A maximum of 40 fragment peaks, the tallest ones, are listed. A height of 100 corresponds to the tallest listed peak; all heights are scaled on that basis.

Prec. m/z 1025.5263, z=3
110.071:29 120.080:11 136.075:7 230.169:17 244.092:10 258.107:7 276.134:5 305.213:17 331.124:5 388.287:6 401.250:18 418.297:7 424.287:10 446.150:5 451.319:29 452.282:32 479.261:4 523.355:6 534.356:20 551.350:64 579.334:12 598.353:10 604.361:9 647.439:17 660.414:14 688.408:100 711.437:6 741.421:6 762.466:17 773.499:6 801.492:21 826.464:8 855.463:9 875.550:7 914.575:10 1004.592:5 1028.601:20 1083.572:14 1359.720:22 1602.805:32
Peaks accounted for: 451.319 y1 | 598.353 y2 | 711.437 y3 | 826.464 y4 | 452.282 b1 | 551.350 b2 | 688.408 b3 | 801.492 b4 | 401.250 b4++ | 914.575 b5 | 579.334 b7++ | 1359.720 b9 | 1602.805 b11 | 534.356 y2-CH4SO | 647.439 y3-CH4SO | 762.466 y4-CH4SO | 875.550 y5-CH4SO | 1004.592 y6-CH4SO | 424.287 a1 | 523.355 a2 | 660.414 a3 | 773.499 a4 | 244.092 internal DQ | 258.107 internal QE | 276.134 internal FQ | 331.124 internal DQS | 446.150 internal DQSD | 479.261 internal HLLD | 110.071 imm. H | 120.080 imm. F | 305.213 whole tag
Best match: (+304.21)-FVHLLDQSDQDFQEELDLM(+15.99)K(+304.21)
Confidence in the match: high
PTMs: a TMTpro tag on the N-terminus, oxidation on M19 and a TMTpro tag on K20; Monoisotopic mass: 3073.5563 Da; Share of listed intensity explained: 86%; Bonds covered: 12 of 19; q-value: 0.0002; Protein match: Ras GTPase-activating-like protein IQGAP1 (Iqgap1, Q9JKF1); Residues: 872-891

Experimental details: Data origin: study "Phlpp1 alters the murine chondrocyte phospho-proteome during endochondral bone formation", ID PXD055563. Source species: Mus musculus. Sample conditions: material: chondrocytes; extract: total protein (unenriched); fraction: 03. Proteolytic enzyme: trypsin. Acquired on Orbitrap Fusion Lumos.